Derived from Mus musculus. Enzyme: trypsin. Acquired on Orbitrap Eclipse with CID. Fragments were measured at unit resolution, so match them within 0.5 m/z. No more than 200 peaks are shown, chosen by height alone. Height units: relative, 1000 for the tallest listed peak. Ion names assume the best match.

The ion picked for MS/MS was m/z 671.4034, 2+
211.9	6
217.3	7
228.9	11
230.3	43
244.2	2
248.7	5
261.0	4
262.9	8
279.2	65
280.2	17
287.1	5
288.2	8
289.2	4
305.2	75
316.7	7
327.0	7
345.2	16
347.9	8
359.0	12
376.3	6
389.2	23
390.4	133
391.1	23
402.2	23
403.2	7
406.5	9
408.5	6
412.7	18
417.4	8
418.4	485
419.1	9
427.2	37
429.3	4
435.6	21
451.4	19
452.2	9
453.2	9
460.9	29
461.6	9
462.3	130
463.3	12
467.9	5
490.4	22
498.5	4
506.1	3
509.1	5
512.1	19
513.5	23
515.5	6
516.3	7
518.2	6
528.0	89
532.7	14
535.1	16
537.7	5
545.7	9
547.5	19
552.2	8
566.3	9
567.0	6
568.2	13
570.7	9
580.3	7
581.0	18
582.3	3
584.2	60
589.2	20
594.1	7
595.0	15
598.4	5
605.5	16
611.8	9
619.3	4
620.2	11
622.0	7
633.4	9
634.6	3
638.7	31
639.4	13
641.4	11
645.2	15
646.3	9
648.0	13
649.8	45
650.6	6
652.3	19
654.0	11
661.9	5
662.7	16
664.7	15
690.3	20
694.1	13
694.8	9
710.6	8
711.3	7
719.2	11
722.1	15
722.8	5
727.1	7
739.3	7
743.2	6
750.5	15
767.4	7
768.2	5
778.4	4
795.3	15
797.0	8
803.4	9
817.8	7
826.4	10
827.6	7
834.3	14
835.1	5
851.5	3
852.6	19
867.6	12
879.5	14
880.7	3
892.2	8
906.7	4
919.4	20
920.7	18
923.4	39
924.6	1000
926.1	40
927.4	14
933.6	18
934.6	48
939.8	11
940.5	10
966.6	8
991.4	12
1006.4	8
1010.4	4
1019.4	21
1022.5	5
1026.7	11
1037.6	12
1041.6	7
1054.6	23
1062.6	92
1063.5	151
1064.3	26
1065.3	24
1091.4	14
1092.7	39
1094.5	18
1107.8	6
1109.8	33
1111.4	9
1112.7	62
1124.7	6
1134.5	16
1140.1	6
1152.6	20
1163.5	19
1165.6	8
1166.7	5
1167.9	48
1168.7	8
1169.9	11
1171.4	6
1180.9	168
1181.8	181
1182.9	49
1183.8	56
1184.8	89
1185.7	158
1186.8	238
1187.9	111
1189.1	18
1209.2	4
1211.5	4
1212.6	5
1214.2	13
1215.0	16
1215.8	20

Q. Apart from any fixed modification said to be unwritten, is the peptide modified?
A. Yes, a TMTpro tag on the N-terminus.

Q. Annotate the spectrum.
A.
- a_1, 390.4
- y_3-NH3, 402.2
- y_3-NH3 isotope, 403.2
- b_1, 418.4
- b_6++, 462.3
- y_4, 490.4
- b_7++, 528.0
- b_6, 923.4
- y_8, 924.6
- b_7, 1054.6
- b_8, 1167.9

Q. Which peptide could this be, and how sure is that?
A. (tmtpro)-LPHSLAMIR
Certainty: very likely, 90%